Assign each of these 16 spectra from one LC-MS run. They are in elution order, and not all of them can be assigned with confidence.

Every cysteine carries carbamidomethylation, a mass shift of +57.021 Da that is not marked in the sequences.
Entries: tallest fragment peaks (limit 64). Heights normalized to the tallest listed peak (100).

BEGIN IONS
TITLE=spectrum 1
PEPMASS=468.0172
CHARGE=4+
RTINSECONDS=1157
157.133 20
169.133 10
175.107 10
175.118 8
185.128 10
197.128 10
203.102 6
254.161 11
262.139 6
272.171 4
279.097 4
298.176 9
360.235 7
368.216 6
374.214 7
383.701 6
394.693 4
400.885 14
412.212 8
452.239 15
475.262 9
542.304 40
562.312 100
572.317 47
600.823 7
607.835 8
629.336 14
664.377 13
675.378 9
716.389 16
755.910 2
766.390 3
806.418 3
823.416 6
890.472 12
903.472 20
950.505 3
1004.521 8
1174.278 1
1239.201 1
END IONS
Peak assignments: 157.133 a2, 169.133 PV-CO internal, 175.118 y1, 185.128 b2, 197.128 PV internal, 254.161 PR internal, 374.214 y3, 542.304 y5, 562.312 y15^3, 664.377 b12^2, 716.389 y13^2, 950.505 y9
Interpretation: LAPRPVERPPVDPAAQR
Probability: 0.90
Likely also present: TTPVTPMTVDGKR (3+), giving 203.102 b2, 360.235 y3, 475.262 y4, 675.378 y6, 806.418 y7, 903.472 y8, 1004.521 y9

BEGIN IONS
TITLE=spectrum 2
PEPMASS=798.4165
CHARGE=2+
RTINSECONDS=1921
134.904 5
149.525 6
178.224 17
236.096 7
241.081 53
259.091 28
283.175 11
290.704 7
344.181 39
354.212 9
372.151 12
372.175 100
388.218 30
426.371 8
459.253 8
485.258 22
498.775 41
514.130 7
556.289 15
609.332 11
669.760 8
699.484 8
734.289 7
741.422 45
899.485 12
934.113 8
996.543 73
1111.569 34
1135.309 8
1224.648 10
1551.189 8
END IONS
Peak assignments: 241.081 b2-H2O, 259.091 b2, 283.175 PGK internal, 344.181 a3, 354.212 APGK internal, 372.175 b3, 388.218 y4, 459.253 y5, 485.258 b4, 498.775 y11^2, 556.289 y12^2, 741.422 y8, 899.485 y10, 996.543 y11, 1111.569 y12, 1224.648 y13
Interpretation: (+42.01)-SEIIDPSAPGKAPSGK
Probability: 0.99

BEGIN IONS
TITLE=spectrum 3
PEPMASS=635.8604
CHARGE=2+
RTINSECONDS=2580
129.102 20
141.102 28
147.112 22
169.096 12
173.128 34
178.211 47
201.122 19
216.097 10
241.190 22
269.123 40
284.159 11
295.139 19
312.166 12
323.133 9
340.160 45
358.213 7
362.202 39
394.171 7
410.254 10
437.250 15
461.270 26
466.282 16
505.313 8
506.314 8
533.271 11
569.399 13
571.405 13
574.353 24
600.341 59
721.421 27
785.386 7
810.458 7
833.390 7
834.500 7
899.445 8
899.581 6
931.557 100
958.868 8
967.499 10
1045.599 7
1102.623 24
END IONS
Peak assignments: 129.102 y1-H2O, 141.102 a2, 147.112 y1, 169.096 b2, 216.097 SQ internal, 269.123 PGN internal, 312.166 a4, 323.133 b4-NH3, 340.160 b4, 358.213 PLF internal, 362.202 y3, 461.270 y4, 466.282 y8^2, 533.271 b6-NH3, 574.353 y5, 600.341 y11^2, 721.421 y6, 834.500 y7, 931.557 y8, 1045.599 y9, 1102.623 y10
Interpretation: APGNPLFIVSQK
Probability: 0.99

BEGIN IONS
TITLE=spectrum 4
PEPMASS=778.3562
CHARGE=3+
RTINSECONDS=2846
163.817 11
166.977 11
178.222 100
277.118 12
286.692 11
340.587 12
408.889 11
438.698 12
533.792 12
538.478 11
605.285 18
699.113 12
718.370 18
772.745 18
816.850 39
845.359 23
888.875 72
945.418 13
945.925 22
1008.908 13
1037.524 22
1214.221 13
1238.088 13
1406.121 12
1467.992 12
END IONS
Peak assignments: 438.698 y8^2, 816.850 y16^2, 845.359 y17^2, 888.875 y18^2, 945.418 y19^2, 945.925 y19^2+i
Interpretation: LGSWLSGPGPFDAGDGSDGNDRR
Probability: 0.60

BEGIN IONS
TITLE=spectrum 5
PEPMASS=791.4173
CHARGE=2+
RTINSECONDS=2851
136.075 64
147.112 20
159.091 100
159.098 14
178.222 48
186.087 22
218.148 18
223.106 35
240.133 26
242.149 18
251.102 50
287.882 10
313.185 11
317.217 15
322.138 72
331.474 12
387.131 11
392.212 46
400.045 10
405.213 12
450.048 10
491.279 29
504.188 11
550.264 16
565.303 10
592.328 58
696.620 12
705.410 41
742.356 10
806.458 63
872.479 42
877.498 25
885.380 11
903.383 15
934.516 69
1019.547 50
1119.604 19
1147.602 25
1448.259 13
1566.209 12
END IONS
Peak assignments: 136.075 Y immonium, 147.112 y1, 218.148 y2, 223.106 a2, 251.102 b2, 313.185 ALQ internal, 317.217 y3, 322.138 b3, 565.303 y10-H2O^2, 872.479 y8, 1019.547 y9, 1147.602 y10
Interpretation: SYALQFAQNELVAK
Probability: 0.99

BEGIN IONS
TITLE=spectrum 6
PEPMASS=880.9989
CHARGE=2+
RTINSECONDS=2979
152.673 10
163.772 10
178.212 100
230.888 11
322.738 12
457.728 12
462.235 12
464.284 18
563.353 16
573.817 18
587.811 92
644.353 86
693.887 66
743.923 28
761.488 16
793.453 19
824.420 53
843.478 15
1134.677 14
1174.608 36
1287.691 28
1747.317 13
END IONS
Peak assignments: 464.284 PPGVI internal, 563.353 PPGVIV internal, 587.811 b11^2, 644.353 b12^2, 693.887 b13^2, 824.420 b7, 843.478 b16^2, 1174.608 b11, 1287.691 b12
Interpretation: RPELAEQPPGVIVVVTG
Probability: 0.90

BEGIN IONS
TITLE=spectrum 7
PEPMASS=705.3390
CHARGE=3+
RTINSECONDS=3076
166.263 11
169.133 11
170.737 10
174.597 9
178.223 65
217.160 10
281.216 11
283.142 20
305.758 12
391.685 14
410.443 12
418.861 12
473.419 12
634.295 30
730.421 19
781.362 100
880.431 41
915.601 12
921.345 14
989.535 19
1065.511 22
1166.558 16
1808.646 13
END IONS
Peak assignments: 283.142 a2, 634.295 y5, 781.362 y6, 880.431 y7, 1065.511 y9, 1166.558 y10
Interpretation: YFENPTPVTGQVFCEVAR
Probability: 0.90

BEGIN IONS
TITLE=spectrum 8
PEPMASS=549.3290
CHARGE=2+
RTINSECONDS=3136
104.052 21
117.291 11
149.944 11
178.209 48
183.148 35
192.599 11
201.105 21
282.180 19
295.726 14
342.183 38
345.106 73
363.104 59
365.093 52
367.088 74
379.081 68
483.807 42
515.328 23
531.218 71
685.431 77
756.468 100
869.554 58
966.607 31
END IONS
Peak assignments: 104.052 M immonium, 201.105 a2, 282.180 PLA internal, 342.183 b3, 483.807 y9^2, 515.328 y4, 685.431 y6, 756.468 y7, 869.554 y8, 966.607 y9
Interpretation: MPLAGLILNR
Probability: 0.99

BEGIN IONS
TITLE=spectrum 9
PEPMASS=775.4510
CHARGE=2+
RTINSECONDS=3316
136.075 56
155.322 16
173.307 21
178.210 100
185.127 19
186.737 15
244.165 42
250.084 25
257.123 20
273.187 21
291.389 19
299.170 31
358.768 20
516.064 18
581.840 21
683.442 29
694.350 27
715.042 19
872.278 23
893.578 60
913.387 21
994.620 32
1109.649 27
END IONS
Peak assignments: 185.127 b2, 257.123 NAA internal, 299.170 b3, 581.840 y12-H2O^2, 683.442 y7, 893.578 y9, 994.620 y10, 1109.649 y11
Interpretation: ALNAADTPIPALAALK
Probability: 0.90

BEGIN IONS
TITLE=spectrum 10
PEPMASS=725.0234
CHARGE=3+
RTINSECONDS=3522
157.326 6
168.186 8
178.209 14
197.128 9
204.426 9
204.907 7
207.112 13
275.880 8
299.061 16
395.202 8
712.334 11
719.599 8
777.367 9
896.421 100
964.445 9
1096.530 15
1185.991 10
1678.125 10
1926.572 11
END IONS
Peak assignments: 197.128 VP internal, 207.112 a2, 712.334 y5, 896.421 y7, 964.445 b9, 1096.530 y9
Interpretation: AYTEIANNSITVPSFFENR
Probability: 0.60

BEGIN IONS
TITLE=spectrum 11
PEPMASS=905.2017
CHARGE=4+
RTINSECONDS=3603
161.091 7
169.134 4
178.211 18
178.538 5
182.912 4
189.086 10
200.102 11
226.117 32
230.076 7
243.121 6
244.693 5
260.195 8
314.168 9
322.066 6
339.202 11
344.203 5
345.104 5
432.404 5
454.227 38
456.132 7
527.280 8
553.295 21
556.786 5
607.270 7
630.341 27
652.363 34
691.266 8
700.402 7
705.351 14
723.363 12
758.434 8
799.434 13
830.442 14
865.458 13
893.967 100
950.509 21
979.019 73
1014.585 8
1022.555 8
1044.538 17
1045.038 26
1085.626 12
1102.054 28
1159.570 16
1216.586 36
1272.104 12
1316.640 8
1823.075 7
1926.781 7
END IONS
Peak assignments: 161.091 a2, 189.086 b2, 200.102 AQ internal, 226.117 PQ internal, 230.076 ND internal, 260.195 y2, 314.168 DVV internal, 339.202 PQI internal, 345.104 NDD internal, 454.227 PQID internal, 527.280 b5, 553.295 PQIDV internal, 630.341 y6, 652.363 PQIDVV internal, 723.363 b7-H2O, 758.434 y7, 865.458 y17^2, 893.967 y18^2, 950.509 y19^2, 979.019 y20^2, 1014.585 y10, 1044.538 y21^2, 1045.038 y21^2+i, 1085.626 y11, 1102.054 y22^2, 1159.570 y23^2, 1216.586 y24^2, 1272.104 y25-NH3^2
Interpretation: STPQIDVVFAQNDDMGLGAMEAIEAAGKKPGTDIK
Probability: 0.90

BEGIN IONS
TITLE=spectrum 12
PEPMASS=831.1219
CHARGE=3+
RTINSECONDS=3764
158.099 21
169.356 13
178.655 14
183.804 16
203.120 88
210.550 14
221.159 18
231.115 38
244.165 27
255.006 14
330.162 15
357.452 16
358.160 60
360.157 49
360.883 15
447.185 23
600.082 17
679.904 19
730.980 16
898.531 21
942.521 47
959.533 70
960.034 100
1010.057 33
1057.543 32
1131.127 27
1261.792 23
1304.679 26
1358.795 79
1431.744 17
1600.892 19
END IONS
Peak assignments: 203.120 a2, 231.115 b2, 244.165 y2, 360.157 b3, 447.185 PYEG internal, 679.904 y12^2, 898.531 y8, 959.533 y17^2, 960.034 y17^2+i, 1010.057 y18^2, 1131.127 y20^2, 1358.795 y12
Interpretation: MVELTPYEGIPHLITPIITEPK
Probability: 0.90

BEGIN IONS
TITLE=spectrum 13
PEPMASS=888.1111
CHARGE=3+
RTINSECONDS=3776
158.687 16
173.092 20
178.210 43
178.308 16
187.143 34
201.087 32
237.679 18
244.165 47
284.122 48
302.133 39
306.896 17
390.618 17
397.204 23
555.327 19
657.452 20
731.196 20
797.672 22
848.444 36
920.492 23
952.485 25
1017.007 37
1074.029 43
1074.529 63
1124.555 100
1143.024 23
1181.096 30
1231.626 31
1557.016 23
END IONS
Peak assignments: 173.092 a2, 201.087 b2, 244.165 y2, 284.122 b3-H2O, 302.133 b3, 397.204 b4-H2O, 848.444 y7, 952.485 y16^2, 1017.007 y17^2, 1074.029 y18^2, 1074.529 y18^2+i, 1124.555 y19^2, 1181.096 y20^2, 1231.626 y21^2
Interpretation: AETLTNEETEELRNALFDTLQPK
Probability: 0.90

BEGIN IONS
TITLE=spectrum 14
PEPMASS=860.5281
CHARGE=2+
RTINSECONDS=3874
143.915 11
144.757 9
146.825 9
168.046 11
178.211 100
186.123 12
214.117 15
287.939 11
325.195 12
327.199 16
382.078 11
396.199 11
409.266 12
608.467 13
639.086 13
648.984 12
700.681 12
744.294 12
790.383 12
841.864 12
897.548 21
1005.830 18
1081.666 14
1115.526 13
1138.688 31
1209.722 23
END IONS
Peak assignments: 186.123 a2, 214.117 b2, 327.199 b3, 897.548 y8, 1081.666 y10, 1138.688 y11, 1209.722 y12
Interpretation: NVILAAGALNTPLLLAR
Probability: 0.90

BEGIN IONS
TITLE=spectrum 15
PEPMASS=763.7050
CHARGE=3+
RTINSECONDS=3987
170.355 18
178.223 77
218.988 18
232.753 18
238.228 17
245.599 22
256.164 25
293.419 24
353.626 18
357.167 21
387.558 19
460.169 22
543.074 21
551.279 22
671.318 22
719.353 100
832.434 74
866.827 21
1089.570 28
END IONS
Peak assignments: 256.164 b3, 460.169 SEDQ internal, 719.353 y6, 832.434 y7, 1089.570 y10
Interpretation: LAATYDFTADMGSLISEDQIK
Probability: 0.60

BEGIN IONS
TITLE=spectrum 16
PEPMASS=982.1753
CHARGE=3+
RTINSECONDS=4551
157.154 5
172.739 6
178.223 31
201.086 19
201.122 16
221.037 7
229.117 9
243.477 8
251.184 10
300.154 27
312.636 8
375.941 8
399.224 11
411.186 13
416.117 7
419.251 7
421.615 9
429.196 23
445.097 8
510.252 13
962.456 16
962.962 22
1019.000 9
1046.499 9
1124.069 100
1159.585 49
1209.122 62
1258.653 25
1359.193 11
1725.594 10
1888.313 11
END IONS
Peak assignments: 201.086 AE internal, 201.122 a2, 229.117 b2, 300.154 b3, 399.224 VAEV internal, 411.186 b4-H2O, 429.196 b4, 510.252 b5-H2O, 962.456 y17^2, 962.962 y17^2+i, 1019.000 y18^2, 1124.069 y20^2, 1159.585 y21^2, 1209.122 y22^2, 1258.653 y23^2
Interpretation: EVAEVVAPILGWSVEDVDREVATYAAR
Probability: 0.90

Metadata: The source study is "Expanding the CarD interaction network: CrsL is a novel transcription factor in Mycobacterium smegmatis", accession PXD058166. Derived from Mycolicibacterium smegmatis. Sample conditions: material: cells; genotype: CarD-FLAG; treatment: anhydrotetracycline induction; dose: 1 ng/mL anhydrotetracycline; time: stationary phase (24 h); medium: Middlebrook 7H9 with 0.2% glycerol and 0.05% Tween 80; extract: anti-FLAG immunoprecipitation eluate. The sample was digested using trypsin. Instrument: Orbitrap Fusion Lumos; fragmentation: HCD.